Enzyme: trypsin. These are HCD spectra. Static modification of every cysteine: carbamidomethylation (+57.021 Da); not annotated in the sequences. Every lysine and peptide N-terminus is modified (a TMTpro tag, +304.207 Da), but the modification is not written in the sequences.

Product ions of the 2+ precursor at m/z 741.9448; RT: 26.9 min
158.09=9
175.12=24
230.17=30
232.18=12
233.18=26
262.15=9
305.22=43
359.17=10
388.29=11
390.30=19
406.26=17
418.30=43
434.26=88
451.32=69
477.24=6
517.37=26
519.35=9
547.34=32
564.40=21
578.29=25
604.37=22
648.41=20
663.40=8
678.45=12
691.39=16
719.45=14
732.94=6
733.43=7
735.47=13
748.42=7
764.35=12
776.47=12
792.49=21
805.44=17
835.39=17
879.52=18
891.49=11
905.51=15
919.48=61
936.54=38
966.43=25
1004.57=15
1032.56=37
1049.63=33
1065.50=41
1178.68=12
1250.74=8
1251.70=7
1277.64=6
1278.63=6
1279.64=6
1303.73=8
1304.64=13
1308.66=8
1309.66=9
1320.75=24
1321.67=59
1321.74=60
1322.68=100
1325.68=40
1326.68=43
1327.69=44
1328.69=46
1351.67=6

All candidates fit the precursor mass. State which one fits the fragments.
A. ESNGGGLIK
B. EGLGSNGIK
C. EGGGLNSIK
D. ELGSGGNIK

D, namely ELGSGGNIK. Matched ions (b and y): 6 for A, 10 for B, 6 for C and 16 for D.

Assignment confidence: very strong
What each peak is:
305.22: tag ion
406.26: a1
434.26: b1
451.32: y1
519.35: a2
547.34: b2
564.40: y2
604.37: b3
663.40: a4
678.45: y3
691.39: b4
732.94: prec-H2O(2+)
733.43: prec-NH3(2+)
735.47: y4
748.42: b5
792.49: y5
805.44: b6
879.52: y6
891.49: a7
919.48: b7
936.54: y7
1004.57: a8
1032.56: b8
1049.63: y8